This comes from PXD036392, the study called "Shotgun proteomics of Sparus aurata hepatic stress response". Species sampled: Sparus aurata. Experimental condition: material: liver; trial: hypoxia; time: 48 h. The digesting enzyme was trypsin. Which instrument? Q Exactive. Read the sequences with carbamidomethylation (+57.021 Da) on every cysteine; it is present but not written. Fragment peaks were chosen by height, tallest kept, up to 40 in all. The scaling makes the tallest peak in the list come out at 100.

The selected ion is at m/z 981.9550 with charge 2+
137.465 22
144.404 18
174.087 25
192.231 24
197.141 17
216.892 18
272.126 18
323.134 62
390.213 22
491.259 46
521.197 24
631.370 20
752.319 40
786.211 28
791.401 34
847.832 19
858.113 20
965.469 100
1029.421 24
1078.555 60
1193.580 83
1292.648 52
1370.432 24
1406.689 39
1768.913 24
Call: EPNSENVDISSGSGVTGWK
Probability correct: 90%
Modified residues: none; Precursor mass error: -0.6 ppm; Explained intensity: 63%; Backbone bonds with an ion: 8 of 18; Protein match: small monomeric GTPase (RAB10, A0A671V9L4); Residues: 178-196; Precursor neutral mass: 1961.895 Da; Order taken from the database: E1-E5, G12-V15, G17-K19
Peak identities:
b3-H2O	323.134
y3	390.213
y4	491.259
b7-H2O	752.319
y8	791.401
y10	965.469
y11	1078.555
y12	1193.580
y13	1292.648
y14	1406.689